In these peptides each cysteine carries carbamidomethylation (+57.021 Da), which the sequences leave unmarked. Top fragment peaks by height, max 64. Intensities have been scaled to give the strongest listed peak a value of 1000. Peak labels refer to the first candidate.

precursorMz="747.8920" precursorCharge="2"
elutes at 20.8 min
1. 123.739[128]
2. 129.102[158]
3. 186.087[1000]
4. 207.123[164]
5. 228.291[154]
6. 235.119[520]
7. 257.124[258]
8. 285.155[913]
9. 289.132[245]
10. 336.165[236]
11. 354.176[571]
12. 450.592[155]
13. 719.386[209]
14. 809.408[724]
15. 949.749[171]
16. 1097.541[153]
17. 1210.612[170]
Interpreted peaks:
b2 186.087
int. PH-CO 207.123
int. PH 235.119
y2 257.124
b3 285.155
int. CK 289.132
y3-H2O 336.165
y3 354.176
y13²⁺ 719.386
y8 809.408
y10 1097.541
y11 1210.612
Best candidate: GQVLCKPGSITPHT
Reliability: 99%
Formula: C64H107N19O20S; Calculated mass: 1493.7660 Da; Precursor mass error: +2.3 ppm; Intensity explained: 87%; Specificity: one end was not made by the enzyme; Order not fixed by the main ion series: C5-K6, P7-T11, H13-T14

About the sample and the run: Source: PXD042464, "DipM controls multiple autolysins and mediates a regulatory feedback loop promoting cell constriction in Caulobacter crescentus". The sample was prepared from Caulobacter vibrioides. Experimental condition: strain: NA1000 derivative; material: cells; extract: anti-FLAG co-immunoprecipitation after formaldehyde crosslinking. Peptides were generated by digestion with trypsin. Data were collected with HCD fragmentation on Q Exactive Plus.